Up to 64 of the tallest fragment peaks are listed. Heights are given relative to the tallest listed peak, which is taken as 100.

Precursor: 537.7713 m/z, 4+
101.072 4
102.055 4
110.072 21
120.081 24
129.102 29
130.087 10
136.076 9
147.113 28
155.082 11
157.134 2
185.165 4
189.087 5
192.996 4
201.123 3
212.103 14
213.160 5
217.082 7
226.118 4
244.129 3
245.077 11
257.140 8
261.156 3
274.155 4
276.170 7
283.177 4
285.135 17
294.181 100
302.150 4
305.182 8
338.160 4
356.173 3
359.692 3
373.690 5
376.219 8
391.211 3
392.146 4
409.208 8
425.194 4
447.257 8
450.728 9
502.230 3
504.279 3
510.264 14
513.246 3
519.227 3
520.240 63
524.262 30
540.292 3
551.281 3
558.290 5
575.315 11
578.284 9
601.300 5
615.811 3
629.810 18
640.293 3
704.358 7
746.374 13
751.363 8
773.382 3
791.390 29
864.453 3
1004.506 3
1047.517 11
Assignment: HFGVHPAPGFPGGVSQ(deam)QAAGTK (95%)
PTMs: deamidation on Q16
Elemental formula: C97H142N28O28
Calculated mass: 2147.0548 Da
Error: +0.6 ppm
Explained intensity: 57%
Cleavages seen: 15 of 21
From protein: Ubiquitin thioesterase OTU1 (YOD1, Q5VVQ6)
Order not fixed by the main ion series: H1-F2, G3-H5, P6-A7, P8-G9, G20-T21
Peak assignments:
  101.072 imm Q
  110.072 imm H
  120.081 imm F
  129.102 y1-H2O
  130.087 y1-NH3
  147.113 y1
  155.082 int PG
  189.087 int SQ(deam)-CO
  212.103 int PGG
  217.082 int SQ(deam)
  226.118 int APG
  244.129 int GVS
  257.140 a2
  285.135 b2
  302.150 int PGF
  305.182 y3
  373.690 b7++
  376.219 y4
  391.211 int GVHP
  447.257 y5
  450.728 b9++
  513.246 int PGFPGG
  524.262 b10++
  551.281 y12++
  558.290 y6-NH3
  575.315 y6
  578.284 b5
  601.300 b12++
  615.811 y13-H2O++
  629.810 b13++
  704.358 y7
  746.374 b7
  773.382 y8-H2O
  791.390 y8
  1004.506 y11
  1047.517 b10

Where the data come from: In terms of species, the sample is from Homo sapiens. The protease used was trypsin. Peptides were fragmented with HCD.